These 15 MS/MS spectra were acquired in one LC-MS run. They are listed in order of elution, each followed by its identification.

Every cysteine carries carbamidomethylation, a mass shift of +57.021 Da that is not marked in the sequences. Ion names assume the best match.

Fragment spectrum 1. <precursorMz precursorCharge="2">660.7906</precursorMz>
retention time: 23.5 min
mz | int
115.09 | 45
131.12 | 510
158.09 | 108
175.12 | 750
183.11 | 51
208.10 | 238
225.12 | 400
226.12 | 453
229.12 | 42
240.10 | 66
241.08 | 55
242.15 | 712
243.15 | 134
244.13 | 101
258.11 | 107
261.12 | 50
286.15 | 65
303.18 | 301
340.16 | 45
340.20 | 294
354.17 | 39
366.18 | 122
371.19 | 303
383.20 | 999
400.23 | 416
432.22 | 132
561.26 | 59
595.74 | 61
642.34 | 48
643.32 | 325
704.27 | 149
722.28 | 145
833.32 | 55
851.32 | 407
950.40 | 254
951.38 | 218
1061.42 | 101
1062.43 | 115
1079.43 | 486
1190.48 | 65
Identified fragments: y1 (175.12); y5 (722.28); y6 (851.32); y7 (950.40); y8 (1079.43); b2 (242.15); b3 (371.19); y1-NH3 (158.09); y2-H2O (286.15); y5-H2O (704.27); y6-H2O (833.32); y8-H2O (1061.42); y9-NH3(2+) (595.74); b2-NH3 (225.12); b3-NH3 (354.17); internal EV (229.12); internal QE-H2O (240.10); internal QE (258.11); y8-H2O 13C (1062.43)
Leading candidate: LQEVECEEQ(+0.98)R, probability 99%
Theoretical neutral mass: 1319.5663 Da | Explained intensity: 48% | Organism: Homo sapiens

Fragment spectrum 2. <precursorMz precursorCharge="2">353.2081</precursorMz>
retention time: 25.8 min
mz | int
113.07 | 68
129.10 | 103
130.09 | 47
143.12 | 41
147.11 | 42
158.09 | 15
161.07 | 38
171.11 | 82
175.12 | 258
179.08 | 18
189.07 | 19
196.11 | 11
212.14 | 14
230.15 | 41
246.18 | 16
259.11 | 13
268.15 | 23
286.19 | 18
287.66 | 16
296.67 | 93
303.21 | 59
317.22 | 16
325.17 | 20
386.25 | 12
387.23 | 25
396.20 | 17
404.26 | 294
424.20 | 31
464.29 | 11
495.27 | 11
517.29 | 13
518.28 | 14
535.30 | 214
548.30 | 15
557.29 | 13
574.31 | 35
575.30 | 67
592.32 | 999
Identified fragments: y1 (147.11); y2 (303.21); y3 (404.26); y4 (535.30); y4(2+) (268.15); y5 (592.32); y5(2+) (296.67); b2 (171.11); y1-H2O (129.10); y1-NH3 (130.09); y2-NH3 (286.19); y3-H2O (386.25); y3-NH3 (387.23); y4-H2O (517.29); y4-NH3 (518.28); y5-H2O (574.31); y5-NH3 (575.30); y5-H2O(2+) (287.66); a2 (143.12); internal GM-CO (161.07); internal GM (189.07)
Leading candidate: IGMTRK, probability 99%
Theoretical neutral mass: 704.4003 Da | Explained intensity: 79% | Organism: Homo sapiens

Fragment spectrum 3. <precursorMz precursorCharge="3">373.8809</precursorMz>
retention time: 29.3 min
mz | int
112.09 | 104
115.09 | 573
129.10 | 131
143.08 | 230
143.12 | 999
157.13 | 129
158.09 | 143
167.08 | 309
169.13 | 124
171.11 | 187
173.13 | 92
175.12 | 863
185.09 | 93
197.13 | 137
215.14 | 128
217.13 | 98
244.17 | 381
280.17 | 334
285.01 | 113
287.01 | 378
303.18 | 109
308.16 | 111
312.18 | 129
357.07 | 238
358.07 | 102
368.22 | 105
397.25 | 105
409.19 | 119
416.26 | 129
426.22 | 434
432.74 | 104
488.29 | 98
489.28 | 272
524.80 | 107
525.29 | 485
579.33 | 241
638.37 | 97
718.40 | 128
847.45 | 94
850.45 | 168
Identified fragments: y1 (175.12); y2 (303.18); y3 (416.26); y4 (579.33); y5(2+) (368.22); y6(2+) (432.74); y7(2+) (489.28); y8(2+) (524.80); b2 (143.08); y1-NH3 (158.09); y5-NH3 (718.40); y6-NH3 (847.45); a2 (115.09); immonium R-NH3 (112.09)
Leading candidate: AALERYLQR, probability 99%
Theoretical neutral mass: 1118.6196 Da | Explained intensity: 36%

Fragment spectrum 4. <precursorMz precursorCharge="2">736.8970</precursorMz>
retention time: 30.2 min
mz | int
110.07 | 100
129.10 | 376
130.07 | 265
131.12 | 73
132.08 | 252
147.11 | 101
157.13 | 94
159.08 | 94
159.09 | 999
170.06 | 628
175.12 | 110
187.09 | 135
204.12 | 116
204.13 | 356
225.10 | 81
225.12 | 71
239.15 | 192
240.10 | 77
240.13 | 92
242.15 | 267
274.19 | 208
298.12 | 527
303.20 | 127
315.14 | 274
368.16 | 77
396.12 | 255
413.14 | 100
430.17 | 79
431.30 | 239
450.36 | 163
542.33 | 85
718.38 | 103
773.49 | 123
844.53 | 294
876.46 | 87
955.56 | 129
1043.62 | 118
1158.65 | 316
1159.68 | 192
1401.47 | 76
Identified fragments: y1 (175.12); y3 (431.30); y6 (773.49); y7 (844.53); y9 (1043.62); y10 (1158.65); b2 (315.14); b3 (430.17); y4-NH3 (542.33); y8-NH3 (955.56); b2-NH3 (298.12); b3-NH3 (413.14); immonium W (159.09)
Leading candidate: WQDAQATLQKKR, probability 90%
Theoretical neutral mass: 1471.7896 Da | Explained intensity: 42% | Organism: Homo sapiens

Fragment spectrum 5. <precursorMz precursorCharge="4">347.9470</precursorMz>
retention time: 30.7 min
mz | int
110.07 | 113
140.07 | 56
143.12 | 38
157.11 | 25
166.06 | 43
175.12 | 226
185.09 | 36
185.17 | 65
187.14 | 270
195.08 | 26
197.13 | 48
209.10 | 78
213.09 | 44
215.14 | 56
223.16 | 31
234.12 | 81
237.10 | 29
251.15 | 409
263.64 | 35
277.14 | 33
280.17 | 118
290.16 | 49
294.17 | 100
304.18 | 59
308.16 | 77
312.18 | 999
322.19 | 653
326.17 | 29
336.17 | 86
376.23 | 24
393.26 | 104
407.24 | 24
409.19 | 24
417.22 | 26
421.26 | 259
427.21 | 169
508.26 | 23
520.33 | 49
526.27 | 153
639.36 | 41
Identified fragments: y1 (175.12); y2 (312.18); y3 (427.21); y4 (526.27); y4(2+) (263.64); y5 (639.36); b2 (251.15); b3 (322.19); b4 (421.26); b5 (520.33); y1-H2O (157.11); y2-H2O (294.17); y3-H2O (409.19); y4-H2O (508.26); b3-H2O (304.18); a2 (223.16); a4 (393.26); internal TL-CO (187.14); internal HA (209.10); internal TL (215.14); internal HAVV (407.24); immonium H (110.07)
Leading candidate: LHAVVETLVN(+0.98)HR, probability 99%
Theoretical neutral mass: 1387.7572 Da | Explained intensity: 81% | Organism: Homo sapiens

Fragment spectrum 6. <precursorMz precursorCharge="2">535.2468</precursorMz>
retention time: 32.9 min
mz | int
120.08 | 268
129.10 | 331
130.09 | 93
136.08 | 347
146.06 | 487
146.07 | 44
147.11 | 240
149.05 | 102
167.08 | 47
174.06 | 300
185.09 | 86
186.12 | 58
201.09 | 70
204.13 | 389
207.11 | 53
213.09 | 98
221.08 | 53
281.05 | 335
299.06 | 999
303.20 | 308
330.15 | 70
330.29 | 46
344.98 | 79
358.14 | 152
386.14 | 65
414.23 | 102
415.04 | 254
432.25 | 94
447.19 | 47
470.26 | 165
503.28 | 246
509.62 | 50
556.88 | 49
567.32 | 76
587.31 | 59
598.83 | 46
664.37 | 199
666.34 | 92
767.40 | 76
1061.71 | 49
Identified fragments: y1 (147.11); y2 (204.13); y3 (303.20); y4 (432.25); y5 (503.28); y6 (666.34); y7 (767.40); b1 (174.06); y1-H2O (129.10); y1-NH3 (130.09); y2-H2O (186.12); y4-H2O (414.23); b3-H2O (386.14); a1 (146.06); internal AE (201.09); immonium Y (136.08)
Leading candidate: (+42.01)-METYAEVGK, probability 99%
Theoretical neutral mass: 1068.4798 Da | Explained intensity: 49% | Organism: Homo sapiens

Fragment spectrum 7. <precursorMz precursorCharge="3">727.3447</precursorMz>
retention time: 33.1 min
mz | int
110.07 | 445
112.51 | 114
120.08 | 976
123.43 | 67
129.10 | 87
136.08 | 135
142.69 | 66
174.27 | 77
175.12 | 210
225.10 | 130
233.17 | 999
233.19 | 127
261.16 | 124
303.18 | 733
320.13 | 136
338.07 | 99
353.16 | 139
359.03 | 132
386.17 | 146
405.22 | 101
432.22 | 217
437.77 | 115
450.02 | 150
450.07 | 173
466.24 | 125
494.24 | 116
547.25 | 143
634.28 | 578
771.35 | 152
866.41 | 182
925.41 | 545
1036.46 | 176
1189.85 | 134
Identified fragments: y1 (175.12); y2 (303.18); y3 (432.22); y4 (547.25); y5 (634.28); y6 (771.35); y6(2+) (386.17); y8 (925.41); b2 (261.16); y9-NH3 (1036.46); a2 (233.17); internal SH (225.10); internal FGD (320.13); internal SHQ (353.16); internal LSHQ (466.24); internal HQLD (494.24); immonium H (110.07); immonium F (120.08)
Leading candidate: IFGDLSHQLDQPGHSDEQR selected as M+1, probability 90%
Theoretical neutral mass: 2178.0090 Da | Explained intensity: 78% | Organism: Homo sapiens

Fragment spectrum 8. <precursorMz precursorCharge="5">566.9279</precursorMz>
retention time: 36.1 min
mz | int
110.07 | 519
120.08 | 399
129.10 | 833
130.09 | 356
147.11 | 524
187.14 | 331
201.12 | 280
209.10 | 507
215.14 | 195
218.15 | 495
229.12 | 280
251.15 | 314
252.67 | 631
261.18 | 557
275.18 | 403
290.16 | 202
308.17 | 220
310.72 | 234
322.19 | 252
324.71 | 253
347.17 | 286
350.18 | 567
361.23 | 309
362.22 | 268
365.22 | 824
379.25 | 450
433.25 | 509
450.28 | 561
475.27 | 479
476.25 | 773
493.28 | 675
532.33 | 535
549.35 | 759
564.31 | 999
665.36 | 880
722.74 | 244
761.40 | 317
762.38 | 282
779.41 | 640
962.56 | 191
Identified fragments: y1 (147.11); y2 (218.15); y3 (365.22); y4 (493.28); y5 (564.31); y6 (665.36); y7 (779.41); b3 (379.25); b4 (450.28); b5 (549.35); b5(2+) (275.18); b6(2+) (324.71); y1-H2O (129.10); y1-NH3 (130.09); y2-NH3 (201.12); y4-H2O (475.27); y4-NH3 (476.25); y7-H2O (761.40); y7-NH3 (762.38); b3-H2O (361.23); b3-NH3 (362.22); b4-NH3 (433.25); b5-NH3 (532.33); internal TL-CO (187.14); internal HA (209.10); internal TL (215.14); internal VE (229.12); internal LH (251.15); internal HAV (308.17); internal LHA (322.19); internal AQF (347.17); immonium H (110.07); immonium F (120.08)
Leading candidate: KLHAVVETLVNHRKELALNTAQFAK, probability 90%
Theoretical neutral mass: 2829.5977 Da | Explained intensity: 86% | Organism: Homo sapiens

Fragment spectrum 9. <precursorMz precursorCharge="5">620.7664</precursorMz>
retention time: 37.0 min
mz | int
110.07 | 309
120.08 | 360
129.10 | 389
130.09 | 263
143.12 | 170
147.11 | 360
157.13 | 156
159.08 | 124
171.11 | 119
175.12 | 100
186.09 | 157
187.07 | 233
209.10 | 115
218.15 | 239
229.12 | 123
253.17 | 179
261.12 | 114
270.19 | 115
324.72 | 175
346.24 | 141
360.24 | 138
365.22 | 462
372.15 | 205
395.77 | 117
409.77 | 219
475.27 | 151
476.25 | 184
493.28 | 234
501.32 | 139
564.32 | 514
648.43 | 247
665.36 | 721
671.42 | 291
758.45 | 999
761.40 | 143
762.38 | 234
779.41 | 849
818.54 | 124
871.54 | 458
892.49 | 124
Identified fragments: y1 (147.11); y2 (218.15); y3 (365.22); y4 (493.28); y5 (564.32); y6 (665.36); y7 (779.41); y8 (892.49); b2 (270.19); b5 (648.43); b5(2+) (324.72); b6(2+) (360.24); b7 (818.54); b7(2+) (409.77); y1-H2O (129.10); y1-NH3 (130.09); y4-H2O (475.27); y4-NH3 (476.25); y7-H2O (761.40); y7-NH3 (762.38); b2-NH3 (253.17); b12-H2O(2+) (671.42); internal AV-CO (143.12); internal AV (171.11); internal HA (209.10); internal VE (229.12); immonium H (110.07); immonium F (120.08)
Leading candidate: LRKLHAVVETLVNHRKELALNTAQFAK, probability 90%
Theoretical neutral mass: 3098.7829 Da | Explained intensity: 72% | Organism: Homo sapiens

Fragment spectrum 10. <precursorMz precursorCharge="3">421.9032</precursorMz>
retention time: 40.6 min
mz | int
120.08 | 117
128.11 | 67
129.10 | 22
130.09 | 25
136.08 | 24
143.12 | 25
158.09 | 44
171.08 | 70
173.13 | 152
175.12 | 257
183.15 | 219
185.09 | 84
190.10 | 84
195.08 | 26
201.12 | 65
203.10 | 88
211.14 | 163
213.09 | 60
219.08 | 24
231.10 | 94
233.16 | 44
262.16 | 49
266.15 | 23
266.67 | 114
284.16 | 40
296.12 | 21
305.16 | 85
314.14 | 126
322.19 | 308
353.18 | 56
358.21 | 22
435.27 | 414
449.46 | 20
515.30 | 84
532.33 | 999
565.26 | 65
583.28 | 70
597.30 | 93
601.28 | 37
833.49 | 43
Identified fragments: y1 (175.12); y2 (322.19); y3 (435.27); y4 (532.33); y4(2+) (266.67); y7 (833.49); b2 (201.12); y1-NH3 (158.09); y2-NH3 (305.16); y4-NH3 (515.30); y6-NH3(2+) (358.21); b3-H2O (284.16); b6-H2O (601.28); a2 (173.13); internal LP-CO (183.15); internal TT-H2O (185.09); internal TT (203.10); internal LP (211.14); internal TQ(+0.98)-H2O (213.09); internal TQ(+0.98) (231.10); immonium F (120.08)
Leading candidate: VTTQ(+0.98)TSLPLFR, probability 99%
Theoretical neutral mass: 1262.6871 Da | Explained intensity: 79% | Organism: Homo sapiens

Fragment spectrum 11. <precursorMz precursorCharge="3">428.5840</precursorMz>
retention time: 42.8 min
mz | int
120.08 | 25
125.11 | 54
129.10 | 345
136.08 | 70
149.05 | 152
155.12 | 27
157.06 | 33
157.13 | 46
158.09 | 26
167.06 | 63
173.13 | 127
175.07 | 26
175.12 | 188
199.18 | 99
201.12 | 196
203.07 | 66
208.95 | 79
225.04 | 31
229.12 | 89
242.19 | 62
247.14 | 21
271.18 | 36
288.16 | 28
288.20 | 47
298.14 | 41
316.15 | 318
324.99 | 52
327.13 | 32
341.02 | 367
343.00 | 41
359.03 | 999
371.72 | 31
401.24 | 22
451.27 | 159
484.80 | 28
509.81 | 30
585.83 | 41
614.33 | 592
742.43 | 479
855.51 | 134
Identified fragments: y1 (175.12); y2 (288.20); y3 (451.27); y4 (614.33); y5 (742.43); y5(2+) (371.72); y6 (855.51); y7(2+) (484.80); y9(2+) (585.83); b2 (201.12); b3 (316.15); y1-NH3 (158.09); y2-NH3 (271.18); b3-H2O (298.14); a2 (173.13); a3 (288.16); internal SD-CO (175.07); internal SD (203.07); internal DL (229.12); internal LK (242.19); internal YY (327.13); immonium Y (136.08)
Leading candidate: LSDLLKYYLR, probability 99%
Theoretical neutral mass: 1282.7285 Da | Explained intensity: 53% | Organism: Homo sapiens

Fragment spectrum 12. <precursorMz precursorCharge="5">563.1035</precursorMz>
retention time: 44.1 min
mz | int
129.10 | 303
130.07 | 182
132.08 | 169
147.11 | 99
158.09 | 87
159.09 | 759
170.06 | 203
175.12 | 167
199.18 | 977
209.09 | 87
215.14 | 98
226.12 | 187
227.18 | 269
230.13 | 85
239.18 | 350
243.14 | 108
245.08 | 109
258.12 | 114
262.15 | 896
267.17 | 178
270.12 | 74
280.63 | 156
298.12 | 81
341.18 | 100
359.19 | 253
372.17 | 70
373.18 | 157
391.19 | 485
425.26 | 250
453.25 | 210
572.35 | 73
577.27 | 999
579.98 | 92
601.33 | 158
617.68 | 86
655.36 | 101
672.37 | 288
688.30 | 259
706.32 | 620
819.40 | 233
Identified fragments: y1 (175.12); y2 (262.15); y3 (391.19); y4 (577.27); y5 (706.32); y6 (819.40); b2 (227.18); y1-NH3 (158.09); y3-H2O (373.18); y4-NH3(2+) (280.63); y5-H2O (688.30); a2 (199.18); internal WA-CO (230.13); internal NK (243.14); internal DE (245.08); internal WA (258.12); internal KPD (341.18); internal WAN (372.17); immonium W (159.09)
Leading candidate: LLWANKPDKLQQAKDEILEWESR selected as M+1, probability 90%
Theoretical neutral mass: 2809.4763 Da | Explained intensity: 65% | Organism: Homo sapiens

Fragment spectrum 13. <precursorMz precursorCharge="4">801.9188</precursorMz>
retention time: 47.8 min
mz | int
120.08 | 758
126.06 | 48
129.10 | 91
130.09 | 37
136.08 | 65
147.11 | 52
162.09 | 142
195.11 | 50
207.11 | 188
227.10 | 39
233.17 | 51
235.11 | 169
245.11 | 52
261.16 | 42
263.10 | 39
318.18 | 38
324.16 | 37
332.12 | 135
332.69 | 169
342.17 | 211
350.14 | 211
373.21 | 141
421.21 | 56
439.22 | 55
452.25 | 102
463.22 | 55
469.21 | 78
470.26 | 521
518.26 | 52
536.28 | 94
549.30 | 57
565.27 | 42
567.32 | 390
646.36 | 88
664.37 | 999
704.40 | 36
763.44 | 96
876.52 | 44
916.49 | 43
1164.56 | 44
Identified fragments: y1 (147.11); y3 (373.21); y4 (470.26); y5 (567.32); y6 (664.37); y6(2+) (332.69); y7 (763.44); y8 (876.52); b2 (235.11); b3 (350.14); b20(2+) (1164.56); y1-H2O (129.10); y1-NH3 (130.09); y4-H2O (452.25); y5-H2O (549.30); y6-H2O (646.36); b3-H2O (332.12); a2 (207.11); internal PP (195.11); internal PE (227.10); internal FL-CO (233.17); internal FL (261.16); internal DF (263.10); internal FLG (318.18); internal PPE (324.16); internal YEK (421.21); internal SDFL (463.22); internal PPPPE (518.26); immonium F (120.08); immonium Y (136.08)
Leading candidate: FSDFLGLYEKLSEKHSQNGFIVPPPPEK selected as M+1, probability 90%
Theoretical neutral mass: 3202.6339 Da | Explained intensity: 86% | Organism: Homo sapiens

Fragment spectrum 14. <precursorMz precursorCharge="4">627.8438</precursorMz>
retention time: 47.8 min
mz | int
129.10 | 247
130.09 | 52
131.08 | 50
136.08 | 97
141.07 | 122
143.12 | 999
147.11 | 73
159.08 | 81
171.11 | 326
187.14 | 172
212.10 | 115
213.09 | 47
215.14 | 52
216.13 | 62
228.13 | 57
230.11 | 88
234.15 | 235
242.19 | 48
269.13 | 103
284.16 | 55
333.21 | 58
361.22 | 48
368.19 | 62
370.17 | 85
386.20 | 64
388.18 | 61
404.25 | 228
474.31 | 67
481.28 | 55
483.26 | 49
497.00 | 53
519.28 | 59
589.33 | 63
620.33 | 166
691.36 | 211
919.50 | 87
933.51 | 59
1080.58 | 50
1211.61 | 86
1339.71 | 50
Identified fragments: y1 (147.11); y2 (234.15); y3 (333.21); y4 (404.25); y5 (519.28); y6 (620.33); y7 (691.36); y9 (933.51); y10 (1080.58); y11 (1211.61); y12 (1339.71); y18(2+) (919.50); b2 (171.11); b3 (228.13); y1-H2O (129.10); y1-NH3 (130.09); y2-H2O (216.13); a2 (143.12); internal GT-CO (131.08); internal GT-H2O (141.07); internal GT (159.08); internal TL-CO (187.14); internal TQ-H2O (212.10); internal TL (215.14); internal TQ (230.11); internal LK (242.19); internal VGTQ (386.20); internal GTQT (388.18)
Leading candidate: AVGTQTLSGAGLLKMFNKATDAVSK, probability 99%
Theoretical neutral mass: 2507.3418 Da | Explained intensity: 83% | Organism: Homo sapiens

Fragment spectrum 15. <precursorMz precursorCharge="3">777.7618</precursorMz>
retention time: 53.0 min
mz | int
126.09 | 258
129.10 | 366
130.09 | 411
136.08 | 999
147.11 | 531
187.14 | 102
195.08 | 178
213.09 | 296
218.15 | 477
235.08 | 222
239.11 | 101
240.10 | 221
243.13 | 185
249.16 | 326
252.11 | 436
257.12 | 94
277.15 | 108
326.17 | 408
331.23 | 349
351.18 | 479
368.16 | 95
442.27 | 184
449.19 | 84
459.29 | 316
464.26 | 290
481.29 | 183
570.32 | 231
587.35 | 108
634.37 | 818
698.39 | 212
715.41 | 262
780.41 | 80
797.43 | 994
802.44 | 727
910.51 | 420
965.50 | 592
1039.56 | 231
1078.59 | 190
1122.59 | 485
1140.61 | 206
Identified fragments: y1 (147.11); y2 (218.15); y3 (331.23); y4 (459.29); y5 (587.35); y6 (715.41); y7 (802.44); y8 (965.50); y9 (1078.59); b2 (252.11); b3 (351.18); b4 (464.26); b5 (634.37); b6 (797.43); b7 (910.51); b8 (1039.56); b9 (1140.61); y1-H2O (129.10); y1-NH3 (130.09); y4-NH3 (442.27); y5-NH3 (570.32); y6-NH3 (698.39); b2-NH3 (235.08); b6-NH3 (780.41); b9-H2O (1122.59); internal LE (243.13); internal YL-CO (249.16); internal QQ (257.12); internal YL (277.15); immonium K(ac)-NH3 (126.09); immonium Y (136.08)
Leading candidate: NHVIK(+42.01)YLETLLYSQQQLAK, probability 99%
Theoretical neutral mass: 2330.2634 Da | Explained intensity: 87% | Organism: Homo sapiens

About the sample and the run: The sample originates from Homo sapiens. Enzymatic digestion was performed using trypsin. Note that fragmentation was by HCD.